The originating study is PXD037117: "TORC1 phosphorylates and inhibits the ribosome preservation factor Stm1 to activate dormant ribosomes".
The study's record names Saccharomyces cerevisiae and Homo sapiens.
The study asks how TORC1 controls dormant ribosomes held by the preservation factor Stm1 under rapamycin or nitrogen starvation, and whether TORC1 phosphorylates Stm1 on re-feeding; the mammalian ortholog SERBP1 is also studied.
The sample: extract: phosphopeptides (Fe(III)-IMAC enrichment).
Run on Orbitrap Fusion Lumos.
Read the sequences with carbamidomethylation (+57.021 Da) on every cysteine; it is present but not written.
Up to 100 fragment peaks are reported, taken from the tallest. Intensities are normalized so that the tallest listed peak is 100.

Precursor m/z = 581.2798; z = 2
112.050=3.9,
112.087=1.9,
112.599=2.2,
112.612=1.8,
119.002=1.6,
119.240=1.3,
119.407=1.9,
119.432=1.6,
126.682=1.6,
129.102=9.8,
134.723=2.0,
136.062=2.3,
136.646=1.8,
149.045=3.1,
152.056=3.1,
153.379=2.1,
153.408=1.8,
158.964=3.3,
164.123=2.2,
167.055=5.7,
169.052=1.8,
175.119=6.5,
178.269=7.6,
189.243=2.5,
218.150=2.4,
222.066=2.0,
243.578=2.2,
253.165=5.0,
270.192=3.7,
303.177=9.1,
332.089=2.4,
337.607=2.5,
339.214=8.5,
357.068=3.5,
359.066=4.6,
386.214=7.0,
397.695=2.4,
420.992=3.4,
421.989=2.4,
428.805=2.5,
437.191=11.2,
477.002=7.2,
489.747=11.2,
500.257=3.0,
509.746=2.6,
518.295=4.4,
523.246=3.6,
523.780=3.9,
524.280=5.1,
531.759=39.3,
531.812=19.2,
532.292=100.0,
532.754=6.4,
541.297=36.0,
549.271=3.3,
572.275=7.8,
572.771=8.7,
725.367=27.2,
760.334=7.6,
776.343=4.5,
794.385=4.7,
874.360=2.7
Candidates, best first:
1) LRS[Phospho]PQNPNR, probability 0.99
Elemental formula: C44H77N18O17P; Calculated monoisotopic mass: 1160.5452 Da; Precursor error: -0.1 ppm; Cleavages seen: 5 of 8; Observed mass: 1160.545 Da; Order not fixed by the main ion series: L1-R2, P4-Q5, P7-N8
Fragment assignments:
112.09 imm. R-NH3
175.12 y1
253.17 b2-NH3
270.19 b2
339.21 b3-H3PO4
386.21 y3
397.70 y7-H3PO4++
437.19 b3
500.26 y4
532.29 prec-H3PO4++
572.28 prec-H2O++
572.77 prec-NH3++
725.37 y6
776.34 b6
794.39 y7-H3PO4
874.36 y7-H2O